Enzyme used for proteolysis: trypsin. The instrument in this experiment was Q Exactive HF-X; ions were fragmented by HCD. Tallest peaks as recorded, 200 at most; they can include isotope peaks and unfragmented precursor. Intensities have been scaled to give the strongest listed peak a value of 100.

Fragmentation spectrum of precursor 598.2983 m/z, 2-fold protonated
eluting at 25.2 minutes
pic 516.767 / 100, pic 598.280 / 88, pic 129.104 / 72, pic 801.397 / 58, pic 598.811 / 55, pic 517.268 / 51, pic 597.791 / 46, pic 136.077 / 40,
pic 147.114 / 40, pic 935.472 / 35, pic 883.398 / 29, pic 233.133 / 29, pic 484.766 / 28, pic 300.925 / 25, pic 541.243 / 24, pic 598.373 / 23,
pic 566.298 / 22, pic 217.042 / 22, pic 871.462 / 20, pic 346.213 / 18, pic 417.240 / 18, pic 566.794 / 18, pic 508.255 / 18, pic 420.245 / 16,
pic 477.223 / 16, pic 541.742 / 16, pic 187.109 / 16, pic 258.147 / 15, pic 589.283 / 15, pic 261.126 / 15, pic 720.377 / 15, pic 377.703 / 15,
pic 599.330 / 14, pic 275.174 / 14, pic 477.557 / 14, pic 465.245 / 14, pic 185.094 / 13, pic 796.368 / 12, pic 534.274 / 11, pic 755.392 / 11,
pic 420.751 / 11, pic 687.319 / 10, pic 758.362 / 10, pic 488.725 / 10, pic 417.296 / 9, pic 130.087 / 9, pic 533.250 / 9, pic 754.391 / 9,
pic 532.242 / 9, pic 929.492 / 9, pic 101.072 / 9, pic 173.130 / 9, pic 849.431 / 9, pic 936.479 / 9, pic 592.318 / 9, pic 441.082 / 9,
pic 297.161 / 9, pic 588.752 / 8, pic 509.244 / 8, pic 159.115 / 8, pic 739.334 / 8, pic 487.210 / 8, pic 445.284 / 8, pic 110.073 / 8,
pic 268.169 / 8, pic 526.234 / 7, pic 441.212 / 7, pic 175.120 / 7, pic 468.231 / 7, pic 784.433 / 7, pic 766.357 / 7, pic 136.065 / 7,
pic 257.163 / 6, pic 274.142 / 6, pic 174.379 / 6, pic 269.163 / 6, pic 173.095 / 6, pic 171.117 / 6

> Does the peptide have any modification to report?
Yes, the peptide has oxidation on M6.

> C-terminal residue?
That is lysine (K).

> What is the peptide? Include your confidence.
YPSQQM(ox)VAQK (0.99)

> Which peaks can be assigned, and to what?
* 101.07 = imm(Q)
* 129.10 = y1-H2O
* 130.09 = y1-NH3
* 136.08 = imm(Y)
* 147.11 = y1
* 233.13 = a2
* 257.16 = y2-H2O
* 258.15 = y2-NH3
* 261.13 = b2
* 275.17 = y2
* 346.21 = y3
* 441.21 = internal PSQQ
* 445.28 = y4
* 484.77 = y9-CH4SO++
* 508.26 = y9-NH3++
* 516.77 = y9++
* 517.27 = y9++ isotope
* 566.30 = precursor-CH4SO++
* 592.32 = y5
* 687.32 = b6-CH4SO
* 720.38 = y6
* 935.47 = y8
* 936.48 = y8 isotope

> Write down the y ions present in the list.
y1, y2, y3, y4, y5, y6, y8 and y9.

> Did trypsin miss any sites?
No.

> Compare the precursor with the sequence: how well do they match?
The theoretical m/z is 598.2924, which gives an error of +9.8 ppm.

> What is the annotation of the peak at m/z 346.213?
Peak at m/z 346.213, assigned y3: the last 3 residues (AQK), charge 1+.